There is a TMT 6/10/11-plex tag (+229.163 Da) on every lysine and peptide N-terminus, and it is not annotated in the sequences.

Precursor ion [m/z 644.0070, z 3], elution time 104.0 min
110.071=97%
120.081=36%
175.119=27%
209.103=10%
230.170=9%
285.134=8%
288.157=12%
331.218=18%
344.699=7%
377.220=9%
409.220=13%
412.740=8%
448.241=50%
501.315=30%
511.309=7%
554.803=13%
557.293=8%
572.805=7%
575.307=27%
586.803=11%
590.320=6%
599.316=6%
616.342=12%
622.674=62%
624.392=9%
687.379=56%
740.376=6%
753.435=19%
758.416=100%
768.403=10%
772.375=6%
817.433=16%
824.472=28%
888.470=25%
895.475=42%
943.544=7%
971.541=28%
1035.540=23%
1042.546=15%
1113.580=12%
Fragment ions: 175.119 = y1 +R, 501.315 = y4 +NVL, 616.342 = y5 +D, 687.379 = y6 +A, 758.416 = y7 +A, 895.475 = y8 +H, 448.241 = y8^2+, 1042.546 = y9 +F, 1113.580 = y10 +A, 557.293 = y10^2+, 331.218 = b1 +T, 575.307 = b3 +PM[Oxidation], 817.433 = b5 +LE, 888.470 = b6 +A, 1035.540 = b7 +F, 586.803 = b8^2+ +H, 772.375 = b12^2+, 599.316 = y5-NH3, 511.309 = b3-CH4SO, 624.392 = b4-CH4SO, 753.435 = b5-CH4SO, 824.472 = b6-CH4SO, 971.541 = b7-CH4SO, 622.674 = parent-CH4SO^3+, 209.103 = int HA, 285.134 = int FH, 110.071 = imm. H, 120.081 = imm. F, 230.170 = whole tag
Rank 1: TPM[Oxidation]LEAFHAADNVLR
P(correct): 0.99
Next best: none
PTMs: oxidation on M3; Calculated mass: 1928.9981 Da; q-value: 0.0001; Neutral mass: 1928.999 Da; Residues whose order the peaks leave open: P2-M3, L4-E5, V13-L14

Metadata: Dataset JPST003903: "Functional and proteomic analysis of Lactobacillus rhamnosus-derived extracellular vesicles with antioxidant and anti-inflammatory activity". Derived from Lacticaseibacillus rhamnosus. Digestion: trypsin. MS/MS fragmentation: HCD.